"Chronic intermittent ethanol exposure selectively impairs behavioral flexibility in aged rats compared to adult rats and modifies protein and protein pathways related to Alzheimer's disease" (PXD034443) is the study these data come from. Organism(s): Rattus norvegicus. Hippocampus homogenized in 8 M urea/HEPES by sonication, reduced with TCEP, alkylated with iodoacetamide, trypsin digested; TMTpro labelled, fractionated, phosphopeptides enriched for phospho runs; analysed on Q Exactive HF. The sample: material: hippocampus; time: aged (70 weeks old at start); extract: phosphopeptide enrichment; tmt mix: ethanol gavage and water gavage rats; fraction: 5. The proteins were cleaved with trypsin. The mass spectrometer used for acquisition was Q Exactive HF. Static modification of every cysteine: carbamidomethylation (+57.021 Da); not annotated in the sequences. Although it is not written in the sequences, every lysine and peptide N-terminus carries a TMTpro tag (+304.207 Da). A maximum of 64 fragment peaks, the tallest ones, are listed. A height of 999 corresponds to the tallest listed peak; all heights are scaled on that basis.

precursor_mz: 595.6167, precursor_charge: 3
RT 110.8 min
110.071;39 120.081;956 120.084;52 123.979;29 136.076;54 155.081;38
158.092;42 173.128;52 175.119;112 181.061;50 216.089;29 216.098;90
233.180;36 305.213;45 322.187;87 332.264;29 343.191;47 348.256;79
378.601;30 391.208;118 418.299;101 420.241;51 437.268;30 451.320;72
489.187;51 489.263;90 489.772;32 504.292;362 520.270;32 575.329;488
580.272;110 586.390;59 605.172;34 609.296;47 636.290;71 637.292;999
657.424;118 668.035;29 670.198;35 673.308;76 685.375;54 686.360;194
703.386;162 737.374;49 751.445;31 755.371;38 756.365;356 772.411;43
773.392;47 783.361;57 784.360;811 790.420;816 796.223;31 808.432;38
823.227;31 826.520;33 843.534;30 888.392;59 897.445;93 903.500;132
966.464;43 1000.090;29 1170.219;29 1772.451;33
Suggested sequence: DCGFLSQALS(+79.97)FR
Confidence: confident
Mods: phosphorylation on S10
Monoisotopic mass: 1783.8289 Da
Precursor mass error: -0.4 ppm
Bond coverage: 9 of 11
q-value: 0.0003
Residues the ladder does not order: S6-Q7, A8-L9
Annotated peaks: b(3) = 637.292, Imm-F = 120.081, y(7)-H3PO4 = 790.420, b(4) = 784.360, y(5)-H3PO4 = 575.329, y(4)-H3PO4 = 504.292, a(4) = 756.365, y(6)-H3PO4 = 703.386, y(8)-H3PO4 = 903.500, y(3)-H3PO4 = 391.208, y(1) = 175.119, b(2) = 580.272, b(5) = 897.445, internal SQ = 216.098, y(2) = 322.187, y(5) = 673.308, y(7) = 888.392, y(6)-H2O = 783.361, b(1) = 420.241, y(3) = 489.187, a(3) = 609.296, tag ion = 305.213, b(6)-H2O = 966.464, y(1)-NH3 = 158.092